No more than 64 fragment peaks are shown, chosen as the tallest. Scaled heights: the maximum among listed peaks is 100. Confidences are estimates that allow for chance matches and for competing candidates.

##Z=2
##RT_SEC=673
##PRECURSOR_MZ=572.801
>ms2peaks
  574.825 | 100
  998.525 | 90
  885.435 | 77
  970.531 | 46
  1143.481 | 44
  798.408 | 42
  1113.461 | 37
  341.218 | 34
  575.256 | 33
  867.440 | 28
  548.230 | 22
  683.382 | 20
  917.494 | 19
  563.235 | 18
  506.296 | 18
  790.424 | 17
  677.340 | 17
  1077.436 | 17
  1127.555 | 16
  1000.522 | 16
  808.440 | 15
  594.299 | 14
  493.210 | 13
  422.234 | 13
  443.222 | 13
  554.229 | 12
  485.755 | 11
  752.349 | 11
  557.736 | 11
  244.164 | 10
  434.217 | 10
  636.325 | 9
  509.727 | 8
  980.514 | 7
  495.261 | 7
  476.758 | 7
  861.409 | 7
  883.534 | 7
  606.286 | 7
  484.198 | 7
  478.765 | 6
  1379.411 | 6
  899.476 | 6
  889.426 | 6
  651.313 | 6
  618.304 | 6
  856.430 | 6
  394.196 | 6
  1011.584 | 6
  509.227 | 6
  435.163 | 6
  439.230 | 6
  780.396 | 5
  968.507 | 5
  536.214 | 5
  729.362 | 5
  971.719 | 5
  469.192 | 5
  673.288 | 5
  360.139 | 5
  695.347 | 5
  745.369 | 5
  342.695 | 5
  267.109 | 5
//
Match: VLRENADSLQ
Match confidence: low
Alternative assignments: none found
Measured neutral mass: 1143.587 Da
Labelled peaks: b8-H2O^2+ at 434.217 | b8^2+ at 443.222 | b6 at 683.382 | b7-H2O at 780.396 | b7 at 798.408 | b8 at 885.435 | a9 at 970.531 | b9-H2O at 980.514 | b9 at 998.525

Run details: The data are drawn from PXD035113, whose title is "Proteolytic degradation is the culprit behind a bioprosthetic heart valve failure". The sample analysed here came from Homo sapiens. Protein digestion was performed with trypsin. Instrument used: maXis.